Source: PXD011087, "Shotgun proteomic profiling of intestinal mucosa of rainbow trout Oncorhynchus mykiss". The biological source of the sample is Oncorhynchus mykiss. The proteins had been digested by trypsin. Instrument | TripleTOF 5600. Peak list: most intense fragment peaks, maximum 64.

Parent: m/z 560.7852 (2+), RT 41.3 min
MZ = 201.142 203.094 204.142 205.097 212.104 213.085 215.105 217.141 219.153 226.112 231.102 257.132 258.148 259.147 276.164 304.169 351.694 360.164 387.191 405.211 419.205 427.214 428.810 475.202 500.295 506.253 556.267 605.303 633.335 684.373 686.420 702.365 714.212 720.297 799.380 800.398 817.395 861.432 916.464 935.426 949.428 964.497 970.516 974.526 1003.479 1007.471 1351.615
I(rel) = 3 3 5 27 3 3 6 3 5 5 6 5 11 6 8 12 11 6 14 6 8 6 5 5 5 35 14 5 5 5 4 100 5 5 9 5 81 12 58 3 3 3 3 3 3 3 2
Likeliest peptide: GFVDPVTEEK, 90%
PTMs: none
Theoretical neutral mass: 1119.5448 Da
Bonds covered: 5 of 9
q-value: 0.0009
Order not shown by the fragments: G1-F2, T7-K10
Fragment assignments: y6 702.365, y7 817.395, y8 916.464, y4 506.253, b2 205.097, y3-18 387.191, b3 304.169, y2-18 258.148, y7-18 799.380, y5 605.303, int(DP) 213.085